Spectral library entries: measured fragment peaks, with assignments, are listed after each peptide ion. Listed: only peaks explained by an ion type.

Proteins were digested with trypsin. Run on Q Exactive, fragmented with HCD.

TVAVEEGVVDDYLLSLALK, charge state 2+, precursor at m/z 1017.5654
173.128 35 a2
201.123 57 b2
272.160 93 b3
300.155 13 int AVE
331.233 18 y3
343.234 17 a4
371.229 24 b4
482.261 13 b5-H2O
500.273 16 b5
531.350 30 y5
644.434 17 y6
668.324 25 b7-H2O
686.335 17 b7
767.393 18 b8-H2O
785.401 14 b8
1035.611 15 y9
1150.634 58 y10
1249.702 100 y11
1348.773 20 y12
1405.792 67 y13
1534.834 37 y14
1663.880 47 y15
Estimated confidence: highly likely, 90%

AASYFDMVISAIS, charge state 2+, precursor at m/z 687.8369
106.050 28 y1
115.087 57 a2
136.076 34 immonium Y
143.081 80 b2
157.133 29 int AI-CO
159.076 18 int AS
185.128 22 int AI
201.123 15 y2-H2O
212.103 17 b3-H2O
219.134 100 y2
223.108 21 int SY-CO
230.113 37 b3
251.102 17 int SY
272.160 57 y3-H2O
346.143 17 int DMV
365.182 15 a4
371.229 14 int VISA
375.166 24 b4-H2O
377.204 10 y4
385.245 16 int ISAI
393.176 11 b4
426.165 11 int YFD
493.211 13 int FDMV
513.196 14 int SYFD
540.246 13 b5
637.259 13 b6-H2O
655.271 24 b6
768.299 33 b7-H2O
786.312 63 b7
857.384 14 a8
867.370 61 b8-H2O
885.380 97 b8
998.464 20 b9
1067.484 32 b10-H2O
Estimated confidence: almost certain, 99%